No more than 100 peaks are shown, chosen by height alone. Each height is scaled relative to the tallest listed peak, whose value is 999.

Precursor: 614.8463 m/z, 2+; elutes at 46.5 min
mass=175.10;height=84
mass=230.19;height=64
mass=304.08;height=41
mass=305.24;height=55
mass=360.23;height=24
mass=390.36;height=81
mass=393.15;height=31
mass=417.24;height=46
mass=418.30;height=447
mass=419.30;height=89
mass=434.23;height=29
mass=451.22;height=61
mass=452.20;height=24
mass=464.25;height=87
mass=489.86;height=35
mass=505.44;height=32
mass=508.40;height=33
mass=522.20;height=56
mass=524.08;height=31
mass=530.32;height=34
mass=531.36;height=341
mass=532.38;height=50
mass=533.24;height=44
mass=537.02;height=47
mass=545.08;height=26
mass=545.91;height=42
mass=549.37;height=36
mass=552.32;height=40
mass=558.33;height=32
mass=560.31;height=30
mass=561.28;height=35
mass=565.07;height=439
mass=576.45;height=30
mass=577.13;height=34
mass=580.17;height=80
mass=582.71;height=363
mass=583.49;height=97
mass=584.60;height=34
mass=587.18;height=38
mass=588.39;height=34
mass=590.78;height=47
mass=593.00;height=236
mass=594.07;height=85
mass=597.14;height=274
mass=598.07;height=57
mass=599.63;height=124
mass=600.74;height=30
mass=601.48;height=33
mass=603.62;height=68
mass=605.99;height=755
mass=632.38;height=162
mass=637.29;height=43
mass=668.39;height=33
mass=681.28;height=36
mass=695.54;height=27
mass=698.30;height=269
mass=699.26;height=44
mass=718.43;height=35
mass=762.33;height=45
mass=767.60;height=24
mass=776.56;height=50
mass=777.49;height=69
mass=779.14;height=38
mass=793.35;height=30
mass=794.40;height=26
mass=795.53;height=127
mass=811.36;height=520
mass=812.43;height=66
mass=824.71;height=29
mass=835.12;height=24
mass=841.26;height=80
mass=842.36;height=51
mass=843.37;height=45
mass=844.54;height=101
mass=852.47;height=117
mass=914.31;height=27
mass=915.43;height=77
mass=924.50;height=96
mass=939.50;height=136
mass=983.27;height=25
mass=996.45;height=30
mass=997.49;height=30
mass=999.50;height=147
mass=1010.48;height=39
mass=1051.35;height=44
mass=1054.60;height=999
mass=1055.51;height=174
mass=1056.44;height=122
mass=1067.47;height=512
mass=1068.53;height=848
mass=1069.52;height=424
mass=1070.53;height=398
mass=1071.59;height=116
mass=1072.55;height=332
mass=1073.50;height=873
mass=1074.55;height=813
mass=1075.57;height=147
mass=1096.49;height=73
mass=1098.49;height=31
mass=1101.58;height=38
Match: (+304.21)-LITYGSDR (very high, 99%)
Mods: a TMTpro tag on the N-terminus; Elemental formula: C48[13C]7H90N12[15N]2O17; Calculated mass: 1227.6784 Da; Explained intensity: 37%; Protein: Propionyl-CoA carboxylase alpha chain, mitochondrial (PCCA, P05165); Residues: 452-459; Residues the ladder does not order: none
Explained peaks: y1 175.10, y3-NH3 360.23, a1 390.36, b1 418.30, b1 isotope 419.30, y4 434.23, b2 531.36, b2 isotope 532.38, y5-NH3 580.17, y5 597.14, y5 isotope 598.07, p-H2O++ 605.99, b3 632.38, y6-NH3 681.28, y6 698.30, y6 isotope 699.26, b4-H2O 777.49, y7-H2O 793.35, b4 795.53, y7 811.36, y7 isotope 812.43, b5 852.47, b6 939.50, b7 1054.60, b7 isotope 1055.51

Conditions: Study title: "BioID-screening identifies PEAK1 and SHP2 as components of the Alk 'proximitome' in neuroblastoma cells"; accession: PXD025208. The origin of the sample is Homo sapiens. Conditions of this sample: strain: neuroblastoma cell line expressing inducible ALK-BirA*; material: cells; extract: streptavidin pull-down of biotinylated proteins. Proteins were proteolysed with trypsin. Instrument: Orbitrap Fusion Lumos; fragmentation: CID. The fragment scans are low resolution (about ±0.5 m/z).